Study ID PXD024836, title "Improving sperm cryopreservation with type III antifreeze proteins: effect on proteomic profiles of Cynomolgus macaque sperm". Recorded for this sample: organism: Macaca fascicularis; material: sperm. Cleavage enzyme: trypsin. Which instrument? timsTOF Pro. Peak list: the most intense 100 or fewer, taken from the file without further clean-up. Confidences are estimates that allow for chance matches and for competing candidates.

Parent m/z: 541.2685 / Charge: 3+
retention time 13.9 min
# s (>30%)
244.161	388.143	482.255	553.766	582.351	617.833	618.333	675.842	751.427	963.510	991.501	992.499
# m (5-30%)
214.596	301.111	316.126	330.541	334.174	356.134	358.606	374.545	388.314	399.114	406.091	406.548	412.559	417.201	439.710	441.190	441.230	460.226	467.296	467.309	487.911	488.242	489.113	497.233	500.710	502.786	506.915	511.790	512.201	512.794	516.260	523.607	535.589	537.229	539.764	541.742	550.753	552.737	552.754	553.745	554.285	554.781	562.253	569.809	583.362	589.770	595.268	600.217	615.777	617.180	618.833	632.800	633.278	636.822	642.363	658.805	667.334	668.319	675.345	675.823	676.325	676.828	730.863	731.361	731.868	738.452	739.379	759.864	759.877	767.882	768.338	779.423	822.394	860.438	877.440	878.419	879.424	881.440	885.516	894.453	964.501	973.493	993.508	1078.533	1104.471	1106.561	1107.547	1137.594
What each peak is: y2+ 244.161, internal GQD 301.111, b4+ 388.143, internal HFR 441.230, y9++ 511.790, b9-NH3++ 512.201, parent-NH3+++ 535.589, y6+ 582.351, b6+ 600.217, y11++ 617.833, y11++ isotope 618.333, y11++ 2nd isotope 618.833, b12++ 633.278, y12++ 675.345, y13-NH3++ 730.863, y13-NH3++ isotope 731.361, y13-NH3++ 2nd isotope 731.868, y7+ 738.452, y13++ 739.379, y14++ 767.882, y8+ 885.516, y10+ 1137.594
Likeliest peptide: SGQDPDHFRPAGLPK, probability 0.99
Calculated monoisotopic mass: 1620.8009 Da; Intensity explained: 29%; Precursor neutral mass: 1620.784 Da; Residues whose order the peaks leave open: P10-G12, P14-K15